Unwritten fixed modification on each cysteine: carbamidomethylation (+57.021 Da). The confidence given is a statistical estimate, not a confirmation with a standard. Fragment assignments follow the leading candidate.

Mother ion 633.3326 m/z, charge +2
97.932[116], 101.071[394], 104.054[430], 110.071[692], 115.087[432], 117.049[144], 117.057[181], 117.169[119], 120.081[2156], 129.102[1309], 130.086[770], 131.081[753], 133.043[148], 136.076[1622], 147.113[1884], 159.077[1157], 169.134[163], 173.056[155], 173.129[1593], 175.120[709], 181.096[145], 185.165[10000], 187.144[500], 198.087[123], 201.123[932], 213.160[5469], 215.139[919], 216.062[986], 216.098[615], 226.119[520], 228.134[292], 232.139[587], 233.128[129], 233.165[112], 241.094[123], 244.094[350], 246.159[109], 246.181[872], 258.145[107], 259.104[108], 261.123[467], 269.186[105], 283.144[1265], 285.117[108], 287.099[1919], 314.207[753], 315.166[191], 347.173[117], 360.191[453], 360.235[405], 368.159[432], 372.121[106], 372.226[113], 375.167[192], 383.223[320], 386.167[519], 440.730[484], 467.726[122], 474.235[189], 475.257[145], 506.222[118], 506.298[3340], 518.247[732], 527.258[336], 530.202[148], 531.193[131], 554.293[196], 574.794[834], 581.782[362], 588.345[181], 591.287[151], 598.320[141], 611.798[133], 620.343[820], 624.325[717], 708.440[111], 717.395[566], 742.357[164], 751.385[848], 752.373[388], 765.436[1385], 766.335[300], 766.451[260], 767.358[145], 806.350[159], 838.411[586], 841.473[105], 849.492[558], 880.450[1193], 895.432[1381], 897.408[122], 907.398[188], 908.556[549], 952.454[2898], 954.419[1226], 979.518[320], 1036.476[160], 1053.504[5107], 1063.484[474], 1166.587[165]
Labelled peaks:
mz,ion
147.113,y1 +K
246.181,y2 +V
506.298,y4 +PY
620.343,y5 +N
751.385,y6 +M
838.411,y7 +S
895.432,y8 +G
952.454,y9 +G
1053.504,y10 +T
527.258,y10++
1166.587,y11 +L
213.160,b2 +VL
314.207,b3 +T
129.102,y1-H2O
130.086,y1-NH3
467.726,y9-H2O++
1036.476,y10-NH3
518.247,y10-H2O++
574.794,y11-H2O++
742.357,b8-H2O
185.165,a2
624.325,parent-H2O++
131.081,internal TG-CO
159.077,internal TG
187.144,internal LT-CO
198.087,internal TGG-H2O
215.139,internal LT
216.098,internal TGG
233.128,internal PY-CO
261.123,internal PY
360.191,internal PYV
375.167,internal NPY
474.235,internal NPYV
104.054,Imm-M
136.076,Imm-Y
Plausible peptides:
  VLTGGSMNPYVK - secure, 99%
Mass error: +1.6 ppm
Species: Nematostella vectensis
Stretches of unproven order: P9-Y10

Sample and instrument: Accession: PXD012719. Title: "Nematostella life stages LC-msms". Origin (species): Nematostella vectensis. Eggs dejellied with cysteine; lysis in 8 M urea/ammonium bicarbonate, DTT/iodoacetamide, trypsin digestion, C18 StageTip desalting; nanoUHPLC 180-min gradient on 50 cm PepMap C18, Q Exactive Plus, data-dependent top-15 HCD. Proteolysis was carried out with trypsin. Precursors were fragmented using HCD.